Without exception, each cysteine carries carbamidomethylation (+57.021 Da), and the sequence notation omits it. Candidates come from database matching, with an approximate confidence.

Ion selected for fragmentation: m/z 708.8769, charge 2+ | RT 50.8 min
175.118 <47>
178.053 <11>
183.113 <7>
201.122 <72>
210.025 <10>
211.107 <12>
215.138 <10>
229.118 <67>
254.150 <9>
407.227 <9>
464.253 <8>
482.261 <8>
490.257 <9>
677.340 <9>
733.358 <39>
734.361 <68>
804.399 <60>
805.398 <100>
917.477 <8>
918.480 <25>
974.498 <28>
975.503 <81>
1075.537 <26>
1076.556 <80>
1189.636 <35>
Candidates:
  EVLTGIAGWVTDR (prob. 0.99)
Mods: none
Molecular formula: C63H101N17O20
Precursor error: -1.2 ppm
Explained intensity: 46%
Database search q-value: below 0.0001
Protein match: NADPH:quinone reductase and related Zn-dependent oxidoreductase (RAM_08420, A0A9R0NT63)
Taxon: Amycolatopsis mediterranei
Order not fixed by the main ion series: E1-V2, G8-W9, V10-D12
Matched peaks:
201.12 → a2
229.12 → b2
804.40 → y7
175.12 → y1
733.36 → y6
974.50 → y9
1075.54 → y10
211.11 → b2-H2O
215.14 → int(LT)
490.26 → y4
482.26 → b5-H2O
917.48 → y8

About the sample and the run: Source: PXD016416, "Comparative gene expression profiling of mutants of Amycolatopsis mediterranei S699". Biological source: Amycolatopsis mediterranei S699. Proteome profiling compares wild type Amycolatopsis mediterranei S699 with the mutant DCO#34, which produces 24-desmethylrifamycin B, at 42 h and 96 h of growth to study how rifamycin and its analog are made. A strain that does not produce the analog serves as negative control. Conditions of this sample: material: cells. Proteins were proteolysed with trypsin. The data come from Q Exactive.